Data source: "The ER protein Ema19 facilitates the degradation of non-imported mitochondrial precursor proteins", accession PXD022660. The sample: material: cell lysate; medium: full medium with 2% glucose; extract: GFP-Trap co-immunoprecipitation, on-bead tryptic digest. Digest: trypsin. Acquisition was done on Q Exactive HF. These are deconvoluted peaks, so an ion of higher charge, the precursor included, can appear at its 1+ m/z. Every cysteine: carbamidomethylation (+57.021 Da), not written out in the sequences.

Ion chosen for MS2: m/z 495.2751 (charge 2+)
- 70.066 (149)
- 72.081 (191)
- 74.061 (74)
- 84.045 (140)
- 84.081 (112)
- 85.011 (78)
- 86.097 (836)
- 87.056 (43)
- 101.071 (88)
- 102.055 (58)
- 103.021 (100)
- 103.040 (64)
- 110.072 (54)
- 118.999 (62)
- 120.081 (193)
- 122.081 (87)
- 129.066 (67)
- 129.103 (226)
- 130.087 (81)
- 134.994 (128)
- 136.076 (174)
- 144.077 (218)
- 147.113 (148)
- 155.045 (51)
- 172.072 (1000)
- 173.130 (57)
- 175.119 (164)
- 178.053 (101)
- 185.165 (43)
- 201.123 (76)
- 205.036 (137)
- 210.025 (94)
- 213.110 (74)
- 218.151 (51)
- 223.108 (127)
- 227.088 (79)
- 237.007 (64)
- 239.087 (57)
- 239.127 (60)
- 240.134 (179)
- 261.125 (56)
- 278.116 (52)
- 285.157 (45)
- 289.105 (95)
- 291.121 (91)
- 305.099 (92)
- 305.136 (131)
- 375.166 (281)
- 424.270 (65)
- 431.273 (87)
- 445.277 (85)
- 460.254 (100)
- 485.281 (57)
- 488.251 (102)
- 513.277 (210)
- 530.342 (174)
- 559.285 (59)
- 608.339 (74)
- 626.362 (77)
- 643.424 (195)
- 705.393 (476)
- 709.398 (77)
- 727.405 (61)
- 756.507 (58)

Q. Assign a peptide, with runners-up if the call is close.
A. [Carbamyl]-QIPYNIAK - 90%

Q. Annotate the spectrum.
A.
imm(P) 70.066
imm(Q-NH3) 84.045
imm(K-NH3) 84.081
imm(L/I) 86.097
imm(N) 87.056
imm(Q) 101.071
y1-H2O 129.103
y1-NH3 130.087
imm(Y) 136.076
a1 144.077
y1 147.113
b1 172.072
y2-NH3 201.123
y2 218.151
b2 285.157
PYN internal 375.166
y4 445.277
IPYN internal 488.251
PYNIA internal 559.285
y5 608.339
y6 705.393